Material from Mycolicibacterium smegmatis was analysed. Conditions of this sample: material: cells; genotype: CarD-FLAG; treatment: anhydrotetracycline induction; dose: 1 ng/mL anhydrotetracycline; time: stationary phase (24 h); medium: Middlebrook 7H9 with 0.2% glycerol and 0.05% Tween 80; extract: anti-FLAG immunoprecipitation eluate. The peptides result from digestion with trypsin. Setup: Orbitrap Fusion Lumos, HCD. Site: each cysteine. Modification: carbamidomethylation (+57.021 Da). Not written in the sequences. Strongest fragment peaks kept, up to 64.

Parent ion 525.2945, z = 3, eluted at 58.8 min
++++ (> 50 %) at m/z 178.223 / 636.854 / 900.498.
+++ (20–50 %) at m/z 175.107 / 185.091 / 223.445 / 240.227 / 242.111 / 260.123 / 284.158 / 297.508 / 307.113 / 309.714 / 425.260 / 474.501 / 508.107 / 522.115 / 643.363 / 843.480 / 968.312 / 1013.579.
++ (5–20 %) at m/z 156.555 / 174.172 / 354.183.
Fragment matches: y3 +HLR = 425.260, y5 +FA = 643.363, y7 +SI = 843.480, y8 +G = 900.498, y9 +I = 1013.579, y12++ +SAT = 636.854, b2-H2O = 185.091, b3-H2O = 284.158, a2 = 175.107, internal SAT-H2O = 242.111, internal SAT = 260.123
Suggested sequence: TTVSATIGSIFAHLR
Estimated confidence: 90%
Modifications: none | Theoretical neutral mass: 1572.8624 Da | Mass error: -0.5 ppm | Explained intensity: 58% | Cleavages seen: 6 of 14 | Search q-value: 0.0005 | From protein: CobQ/CobB/MinD/ParA nucleotide binding domain-containing protein (MSMEG_0053, A0QNI4) | Position in protein: 223-237 | Neutral mass: 1572.862 Da | Residues the ladder does not order: T1-V3, S4-T6, S9-I10, F11-A12, H13-R15